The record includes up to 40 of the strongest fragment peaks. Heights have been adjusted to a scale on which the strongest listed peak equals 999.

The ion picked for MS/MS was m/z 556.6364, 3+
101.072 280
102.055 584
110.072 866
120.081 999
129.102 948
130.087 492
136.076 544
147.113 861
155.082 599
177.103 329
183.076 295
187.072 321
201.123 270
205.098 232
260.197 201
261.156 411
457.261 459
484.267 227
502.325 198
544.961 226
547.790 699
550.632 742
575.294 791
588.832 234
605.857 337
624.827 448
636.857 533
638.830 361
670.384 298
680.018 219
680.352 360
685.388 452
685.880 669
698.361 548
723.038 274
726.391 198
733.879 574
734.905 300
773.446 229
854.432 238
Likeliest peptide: QAEECITRLIHLNK
P(correct): 0.90
Other possibilities: n/a
Modifications: none; Monoisotopic mass: 1666.8825 Da; Share of listed intensity explained: 39%; Cleavages seen: 5 of 13; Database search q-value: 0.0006; Taxon: Mus musculus; Precursor neutral mass: 1666.887 Da
Fragment ions:
129.102: y1-H2O
110.072: Imm-H
147.113: y1
550.632: precursor-H2O³⁺
102.055: Imm-E
130.087: y1-NH3
261.156: y2
638.830: b11-H2O²⁺
605.857: y10²⁺
734.905: y12²⁺
670.384: y11²⁺
183.076: b2-NH3
101.072: a1
726.391: y12-NH3²⁺

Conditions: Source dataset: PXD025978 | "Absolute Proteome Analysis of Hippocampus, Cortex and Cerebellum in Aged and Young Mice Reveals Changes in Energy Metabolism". Species sampled: Mus musculus. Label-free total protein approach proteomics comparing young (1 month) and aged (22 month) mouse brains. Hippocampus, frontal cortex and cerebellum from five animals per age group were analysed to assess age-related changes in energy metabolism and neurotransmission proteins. Sample details: strain: C57BL/10J; extract: SDS lysate, MED FASP LysC and trypsin digest. The sample was digested using trypsin. Peptides were fragmented with HCD and the spectra were recorded on Q Exactive HF.